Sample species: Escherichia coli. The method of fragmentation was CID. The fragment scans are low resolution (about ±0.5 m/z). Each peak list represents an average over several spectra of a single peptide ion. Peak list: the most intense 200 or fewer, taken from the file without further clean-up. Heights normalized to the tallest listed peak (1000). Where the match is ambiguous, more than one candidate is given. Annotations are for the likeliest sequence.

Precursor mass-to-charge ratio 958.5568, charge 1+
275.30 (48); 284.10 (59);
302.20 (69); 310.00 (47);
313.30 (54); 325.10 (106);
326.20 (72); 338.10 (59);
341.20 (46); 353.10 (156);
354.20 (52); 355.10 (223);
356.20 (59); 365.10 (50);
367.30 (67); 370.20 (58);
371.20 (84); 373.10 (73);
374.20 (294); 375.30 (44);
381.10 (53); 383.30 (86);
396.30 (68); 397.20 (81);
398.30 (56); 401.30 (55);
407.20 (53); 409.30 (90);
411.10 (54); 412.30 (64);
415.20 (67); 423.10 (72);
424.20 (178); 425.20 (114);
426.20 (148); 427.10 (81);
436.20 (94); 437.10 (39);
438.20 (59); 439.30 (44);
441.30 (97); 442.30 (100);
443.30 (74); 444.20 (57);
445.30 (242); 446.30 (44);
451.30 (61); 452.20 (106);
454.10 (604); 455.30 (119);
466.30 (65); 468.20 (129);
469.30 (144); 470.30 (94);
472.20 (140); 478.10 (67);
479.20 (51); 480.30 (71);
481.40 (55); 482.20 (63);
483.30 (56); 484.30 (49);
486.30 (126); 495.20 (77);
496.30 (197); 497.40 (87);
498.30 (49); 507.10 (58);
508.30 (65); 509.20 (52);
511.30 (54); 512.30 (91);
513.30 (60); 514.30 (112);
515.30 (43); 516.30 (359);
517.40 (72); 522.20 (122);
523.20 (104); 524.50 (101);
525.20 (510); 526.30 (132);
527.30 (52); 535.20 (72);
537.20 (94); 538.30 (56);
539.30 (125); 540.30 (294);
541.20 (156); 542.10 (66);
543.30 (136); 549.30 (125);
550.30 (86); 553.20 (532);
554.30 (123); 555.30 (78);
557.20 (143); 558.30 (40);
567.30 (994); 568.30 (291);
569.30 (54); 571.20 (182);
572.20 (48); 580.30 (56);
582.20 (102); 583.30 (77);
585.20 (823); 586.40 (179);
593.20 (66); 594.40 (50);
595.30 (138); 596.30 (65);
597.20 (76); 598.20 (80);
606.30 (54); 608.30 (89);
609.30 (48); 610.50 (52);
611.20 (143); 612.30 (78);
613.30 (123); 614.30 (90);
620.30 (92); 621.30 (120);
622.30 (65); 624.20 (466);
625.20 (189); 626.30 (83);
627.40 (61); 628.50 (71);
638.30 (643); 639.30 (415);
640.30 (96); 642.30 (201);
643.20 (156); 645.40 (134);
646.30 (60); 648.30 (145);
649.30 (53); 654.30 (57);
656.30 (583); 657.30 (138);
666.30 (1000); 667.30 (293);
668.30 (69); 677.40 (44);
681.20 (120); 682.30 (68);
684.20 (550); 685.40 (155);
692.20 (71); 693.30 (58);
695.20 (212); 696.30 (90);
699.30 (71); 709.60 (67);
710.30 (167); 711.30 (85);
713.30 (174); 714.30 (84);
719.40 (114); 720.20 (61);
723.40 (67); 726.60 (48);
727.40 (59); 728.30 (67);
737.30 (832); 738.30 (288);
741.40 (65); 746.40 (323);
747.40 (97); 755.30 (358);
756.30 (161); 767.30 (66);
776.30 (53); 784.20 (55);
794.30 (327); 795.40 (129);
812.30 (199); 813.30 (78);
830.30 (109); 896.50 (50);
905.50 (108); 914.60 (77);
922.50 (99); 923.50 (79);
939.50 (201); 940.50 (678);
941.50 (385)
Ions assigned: y4 = 374.20, y5 +A = 445.30, y6 +A = 516.30, y7 +E = 645.40, y8 +T = 746.40, b5 = 514.30, b6 +A = 585.20, b7 +V = 684.20, b8 +A = 755.30, b5-H2O = 496.30, b6-H2O = 567.30, b7-H2O = 666.30, b8-H2O = 737.30, b9-H2O = 794.30, a5 = 486.30, a7 = 656.30, p-H2O = 940.50, y4 M+1 = 375.30, y5 M+1 = 446.30, b5-H2O M+1 = 497.40, b5 M+1 = 515.30, y6 M+1 = 517.40, b6-H2O M+1 = 568.30, y7 M+1 = 646.30, b7-H2O M+1 = 667.30, b8-H2O M+1 = 738.30, y8 M+1 = 747.40, b8 M+1 = 756.30, b9-H2O M+1 = 795.40
Best match: VLTEAAVAGK
P(correct): 99%
Elemental formula: C42H75N11O14
Theoretical neutral mass: 957.5495 Da
Explained intensity: 36%
Protein: DNA-directed RNA polymerase subunit beta' (rpoC, P0A8T7)
Protein's organism: Escherichia coli
Order taken from the database: V1-L2, G9-K10